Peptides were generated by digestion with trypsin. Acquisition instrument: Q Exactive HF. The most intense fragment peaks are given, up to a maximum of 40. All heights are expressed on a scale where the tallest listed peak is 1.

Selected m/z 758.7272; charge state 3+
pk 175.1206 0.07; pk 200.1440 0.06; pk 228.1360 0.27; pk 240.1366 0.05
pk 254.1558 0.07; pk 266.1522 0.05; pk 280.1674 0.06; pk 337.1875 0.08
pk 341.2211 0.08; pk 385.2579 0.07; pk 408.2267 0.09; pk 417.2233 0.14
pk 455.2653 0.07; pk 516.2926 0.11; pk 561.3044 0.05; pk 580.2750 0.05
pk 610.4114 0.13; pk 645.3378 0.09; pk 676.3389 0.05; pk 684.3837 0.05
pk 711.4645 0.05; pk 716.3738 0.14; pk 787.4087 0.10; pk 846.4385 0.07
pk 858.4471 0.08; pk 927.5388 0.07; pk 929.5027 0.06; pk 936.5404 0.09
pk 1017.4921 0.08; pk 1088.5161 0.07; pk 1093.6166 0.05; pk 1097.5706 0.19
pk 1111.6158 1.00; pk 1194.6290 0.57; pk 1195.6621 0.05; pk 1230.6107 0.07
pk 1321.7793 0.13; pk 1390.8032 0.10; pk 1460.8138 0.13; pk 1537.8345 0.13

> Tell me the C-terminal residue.
Arginine, R.

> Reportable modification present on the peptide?
Yes, the peptide bears oxidation on M7 and phosphorylation on S8.

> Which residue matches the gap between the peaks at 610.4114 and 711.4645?
Observed difference: 101.0531. Matching residue: threonine (T). Residue mass: 101.0477.

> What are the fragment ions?
175.1206: y1 +R, 385.2579: y3 +PL, 610.4114: y5 +PK, 711.4645: y6 +T, 927.5388: y8 +SE, 1111.6158: y10 +PS, 1321.7793: y12 +PL, 228.1360: b2 +LN, 341.2211: b3 +I, 455.2653: b4 +N, 1093.6166: y10-18, 1390.8032: y13-98, 1537.8345: y14-98, 200.1440: a2

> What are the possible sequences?
LNINLAM[Oxidation]S[Phospho]PLPSSETPKPLR (secure)

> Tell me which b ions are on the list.
b2, b3 and b4.

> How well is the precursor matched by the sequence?
By calculation the m/z is 758.7236, which means an error of +4.7 ppm.